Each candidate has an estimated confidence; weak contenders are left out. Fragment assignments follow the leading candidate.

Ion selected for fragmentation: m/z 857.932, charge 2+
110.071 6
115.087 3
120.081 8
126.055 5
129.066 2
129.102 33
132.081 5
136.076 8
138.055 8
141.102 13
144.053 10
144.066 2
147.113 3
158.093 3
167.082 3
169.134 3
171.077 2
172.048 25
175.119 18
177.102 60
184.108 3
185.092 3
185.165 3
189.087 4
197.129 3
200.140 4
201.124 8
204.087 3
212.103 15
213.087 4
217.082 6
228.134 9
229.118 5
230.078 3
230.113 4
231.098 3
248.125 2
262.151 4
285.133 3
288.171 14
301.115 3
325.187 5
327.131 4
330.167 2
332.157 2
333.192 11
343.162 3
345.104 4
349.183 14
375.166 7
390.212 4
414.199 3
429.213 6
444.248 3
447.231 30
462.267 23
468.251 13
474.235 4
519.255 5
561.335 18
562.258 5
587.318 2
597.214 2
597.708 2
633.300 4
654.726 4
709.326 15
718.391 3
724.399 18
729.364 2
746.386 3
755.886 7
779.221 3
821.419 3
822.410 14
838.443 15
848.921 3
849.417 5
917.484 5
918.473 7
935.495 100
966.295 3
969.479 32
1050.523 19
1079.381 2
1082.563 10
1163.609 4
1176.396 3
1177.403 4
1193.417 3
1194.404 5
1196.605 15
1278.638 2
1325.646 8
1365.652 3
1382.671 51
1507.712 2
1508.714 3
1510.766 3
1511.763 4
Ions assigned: 175.119 (y1) | 447.231 (y4) | 562.258 (y5) | 709.326 (y6) | 822.410 (y7) | 969.479 (y8) | 1082.563 (y9) | 1196.605 (y10) | 1382.671 (y12) | 1510.766 (y13) | 755.886 (y13++) | 333.192 (b2) | 390.212 (b3) | 519.255 (b4) | 633.300 (b5) | 746.386 (b6) | 1325.646 (b11) | 158.093 (y1-NH3) | 1365.652 (y12-NH3) | 729.364 (b6-NH3) | 177.102 (a1) | 718.391 (a6) | 848.921 (p-H2O++) | 849.417 (p-NH3++) | 301.115 (int(GEN)) | 414.199 (int(GENI)) | 120.081 (immonium F) | 1511.763 (y13 iso1)
Proposed peptide: (+57.02)-FKGENIFIFDGSQR
Confidence in the match: 90%
Modified residues: carbamidomethylation on the N-terminus
Formula: C78H115N21O23
Monoisotopic mass: 1713.8475 Da
Intensity explained: 38%
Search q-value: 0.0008
From protein: Leukocyte surface antigen CD47 (CD47, Q9N0K1)
Observed mass: 1713.849 Da
Stretches of unproven order: S12-Q13

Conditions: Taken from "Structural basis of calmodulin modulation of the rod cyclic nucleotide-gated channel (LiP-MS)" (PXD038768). Sample species: Bos taurus. Recorded for this sample: material: rod outer segment membranes. enzyme=trypsin. Precursors were fragmented using HCD; instrument: Orbitrap Exploris 480.